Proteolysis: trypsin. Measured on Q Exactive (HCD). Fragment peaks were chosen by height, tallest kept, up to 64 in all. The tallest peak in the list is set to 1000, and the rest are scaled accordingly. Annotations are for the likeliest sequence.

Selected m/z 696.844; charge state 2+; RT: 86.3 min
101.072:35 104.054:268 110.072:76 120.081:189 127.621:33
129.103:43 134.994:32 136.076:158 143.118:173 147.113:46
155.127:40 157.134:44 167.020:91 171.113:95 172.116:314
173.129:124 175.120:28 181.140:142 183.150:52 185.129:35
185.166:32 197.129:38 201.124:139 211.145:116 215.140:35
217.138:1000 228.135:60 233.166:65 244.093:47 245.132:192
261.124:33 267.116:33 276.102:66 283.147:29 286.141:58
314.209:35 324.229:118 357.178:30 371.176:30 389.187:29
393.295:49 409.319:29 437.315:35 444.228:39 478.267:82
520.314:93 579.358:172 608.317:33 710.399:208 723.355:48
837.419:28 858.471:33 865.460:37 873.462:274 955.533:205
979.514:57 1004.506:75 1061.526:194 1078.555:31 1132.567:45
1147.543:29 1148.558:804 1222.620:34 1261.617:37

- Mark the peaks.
  y1 +R[Label:13C(6)] = 181.140, y3 +LV = 393.295, y5 +GE = 579.358, y6 +M = 710.399, y7 +Y = 873.462, y8 +M = 1004.506, y9 +G = 1061.526, y10 +S = 1148.558, b2 +MI = 245.132, b4 +SG = 389.187, b4-H2O = 371.176, a2 = 217.138, int(IS-CO) = 173.129, int(IS) = 201.124, int(SGM) = 276.102, imm M = 104.054, imm Y = 136.076

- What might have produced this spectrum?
  1. MISGMYMGELVR[Label:13C(6)], 0.99

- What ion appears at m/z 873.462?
  You are looking at y7 at m/z 873.462, which corresponds to the last 7 residues (YMGELVR), charge 1+.

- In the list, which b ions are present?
  b2 and b4.